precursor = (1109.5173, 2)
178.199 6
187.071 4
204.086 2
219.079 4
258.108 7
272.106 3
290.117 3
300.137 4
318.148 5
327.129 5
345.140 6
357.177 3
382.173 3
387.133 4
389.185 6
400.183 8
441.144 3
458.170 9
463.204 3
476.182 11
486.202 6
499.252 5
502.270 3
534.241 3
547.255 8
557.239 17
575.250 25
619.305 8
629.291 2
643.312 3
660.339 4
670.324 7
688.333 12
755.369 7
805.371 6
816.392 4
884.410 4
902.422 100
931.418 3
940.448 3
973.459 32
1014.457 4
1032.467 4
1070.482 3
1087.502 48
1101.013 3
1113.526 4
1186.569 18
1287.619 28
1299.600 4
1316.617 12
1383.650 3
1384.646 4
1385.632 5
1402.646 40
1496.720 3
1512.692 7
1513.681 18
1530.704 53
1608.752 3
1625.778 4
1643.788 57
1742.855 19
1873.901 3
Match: GEASMVIQDTVNAPGERISDE
Match probability: 99%
Next best: none in contention
Modifications: none; Elemental formula: C90H148N26O37S; Calculated mass: 2217.0219 Da; Precursor mass error: -0.9 ppm; Intensity explained: 90%; From protein: Uncharacterized protein (LOC112285801, A9SSU4); Protein's organism: Physcomitrium patens; Precursor neutral mass: 2217.020 Da; Order not fixed by the main ion series: G1-E2, G15-E16, I18-E21
Labelled peaks: 187.071 = b2; 219.079 = SM internal; 258.108 = b3; 272.106 = ASM-H2O internal; 290.117 = ASM internal; 300.137 = SMV-H2O internal; 318.148 = SMV internal; 327.129 = b4-H2O; 345.140 = b4; 357.177 = IQD internal; 389.185 = ASMV internal; 458.170 = b5-H2O; 463.204 = y4; 476.182 = b5; 547.255 = a6; 557.239 = b6-H2O; 575.250 = b6; 619.305 = y5; 660.339 = a7; 670.324 = b7-H2O; 688.333 = b7; 805.371 = y7; 816.392 = b8; 884.410 = y8-H2O; 902.422 = y8; 931.418 = b9; 973.459 = y9; 1014.457 = b10-H2O; 1032.467 = b10; 1070.482 = y10-NH3; 1087.502 = y10; 1101.013 = p-NH3++; 1113.526 = b11-H2O; 1186.569 = y11; 1287.619 = y12; 1299.600 = b13-NH3; 1316.617 = b13; 1384.646 = y13-H2O; 1402.646 = y13; 1512.692 = y14-H2O; 1513.681 = y14-NH3; 1530.704 = y14; 1625.778 = y15-H2O; 1643.788 = y15; 1742.855 = y16; 1873.901 = y17

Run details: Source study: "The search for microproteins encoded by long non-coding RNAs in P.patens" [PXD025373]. Sampled organism(s): Physcomitrium patens. The experiment did not involve protease digestion of the sample. Recorded with HCD fragmentation (instrument: Q Exactive HF).